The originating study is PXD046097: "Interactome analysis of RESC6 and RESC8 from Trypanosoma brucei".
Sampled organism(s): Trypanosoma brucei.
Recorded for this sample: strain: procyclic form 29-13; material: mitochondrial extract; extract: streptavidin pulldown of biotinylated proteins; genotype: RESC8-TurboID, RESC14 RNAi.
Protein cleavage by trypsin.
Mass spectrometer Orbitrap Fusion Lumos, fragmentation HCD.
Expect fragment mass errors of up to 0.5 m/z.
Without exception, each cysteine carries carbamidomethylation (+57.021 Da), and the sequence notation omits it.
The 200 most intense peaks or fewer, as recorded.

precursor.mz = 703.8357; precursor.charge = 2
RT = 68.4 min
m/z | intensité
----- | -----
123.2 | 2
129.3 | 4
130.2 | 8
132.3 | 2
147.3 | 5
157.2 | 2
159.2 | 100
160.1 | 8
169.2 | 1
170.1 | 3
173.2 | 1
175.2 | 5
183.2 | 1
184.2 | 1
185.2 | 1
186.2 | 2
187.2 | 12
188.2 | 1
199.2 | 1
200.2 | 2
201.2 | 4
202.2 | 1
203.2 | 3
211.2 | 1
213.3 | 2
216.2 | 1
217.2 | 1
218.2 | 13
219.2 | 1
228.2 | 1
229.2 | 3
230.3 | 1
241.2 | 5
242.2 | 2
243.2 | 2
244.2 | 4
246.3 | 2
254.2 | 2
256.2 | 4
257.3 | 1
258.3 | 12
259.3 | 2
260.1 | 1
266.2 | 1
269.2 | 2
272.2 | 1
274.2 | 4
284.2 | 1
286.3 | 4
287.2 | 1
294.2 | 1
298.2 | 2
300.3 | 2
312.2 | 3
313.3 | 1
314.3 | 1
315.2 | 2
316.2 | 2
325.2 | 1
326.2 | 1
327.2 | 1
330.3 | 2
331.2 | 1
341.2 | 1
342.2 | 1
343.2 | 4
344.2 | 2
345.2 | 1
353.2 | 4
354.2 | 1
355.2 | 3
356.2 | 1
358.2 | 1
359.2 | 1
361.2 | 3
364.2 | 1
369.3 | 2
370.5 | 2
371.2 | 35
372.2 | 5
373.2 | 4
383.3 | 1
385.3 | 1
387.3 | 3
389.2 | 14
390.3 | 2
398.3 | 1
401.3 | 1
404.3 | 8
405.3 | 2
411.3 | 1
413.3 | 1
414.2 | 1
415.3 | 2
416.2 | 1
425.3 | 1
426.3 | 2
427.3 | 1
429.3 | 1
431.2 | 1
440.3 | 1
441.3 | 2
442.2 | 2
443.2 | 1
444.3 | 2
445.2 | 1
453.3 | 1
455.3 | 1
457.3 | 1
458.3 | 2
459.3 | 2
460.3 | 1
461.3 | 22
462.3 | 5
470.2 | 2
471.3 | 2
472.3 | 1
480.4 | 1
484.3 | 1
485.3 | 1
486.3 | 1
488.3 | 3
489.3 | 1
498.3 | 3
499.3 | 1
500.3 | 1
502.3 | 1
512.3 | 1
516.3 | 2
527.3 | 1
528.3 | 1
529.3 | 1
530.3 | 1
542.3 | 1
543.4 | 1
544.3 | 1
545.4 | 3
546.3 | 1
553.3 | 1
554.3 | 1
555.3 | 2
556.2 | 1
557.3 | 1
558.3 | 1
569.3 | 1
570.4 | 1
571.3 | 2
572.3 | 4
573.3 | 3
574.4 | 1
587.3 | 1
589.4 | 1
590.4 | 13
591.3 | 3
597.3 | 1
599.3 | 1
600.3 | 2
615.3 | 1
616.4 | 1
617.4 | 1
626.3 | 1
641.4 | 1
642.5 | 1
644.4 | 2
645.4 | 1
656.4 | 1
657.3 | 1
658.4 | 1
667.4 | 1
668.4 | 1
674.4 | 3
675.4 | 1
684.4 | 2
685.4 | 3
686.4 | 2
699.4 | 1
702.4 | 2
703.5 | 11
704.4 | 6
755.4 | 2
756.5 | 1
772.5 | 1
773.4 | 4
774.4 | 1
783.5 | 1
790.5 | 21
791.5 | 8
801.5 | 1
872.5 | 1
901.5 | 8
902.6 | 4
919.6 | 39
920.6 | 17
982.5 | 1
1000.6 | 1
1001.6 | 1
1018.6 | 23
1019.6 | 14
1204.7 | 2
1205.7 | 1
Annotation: y1 (147.3); y2 (218.2); y3 (404.3); y4 (461.3); y5 (590.4); y7 (790.5); y8 (919.6); y9 (1018.6); b2 (203.2); b3 (389.2); b4 (488.3); y1-H2O (129.3); y1-NH3 (130.2); y2-NH3 (201.2); y4-NH3 (444.3); y5-H2O (572.3); y6-H2O (685.4); y7-NH3 (773.4); y8-H2O (901.5); b3-H2O (371.2); a2 (175.2); a3 (361.2); W immonium (159.2); b3+i (390.3); y3+i (405.3); y4-NH3+i (445.2); y4+i (462.3); b4+i (489.3); y5+i (591.3); y7-NH3+i (774.4); y7+i (791.5); y8+i (920.6); y9+i (1019.6)
Candidate peptides:
- DSWVESLEGWAK, 99%
Theoretical neutral mass: 1405.6514 Da
Precursor error: +3.9 ppm
Bond coverage: 9 of 11
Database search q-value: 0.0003
Organism: Trypanosoma brucei
Stretches of unproven order: D1-S2, S6-L7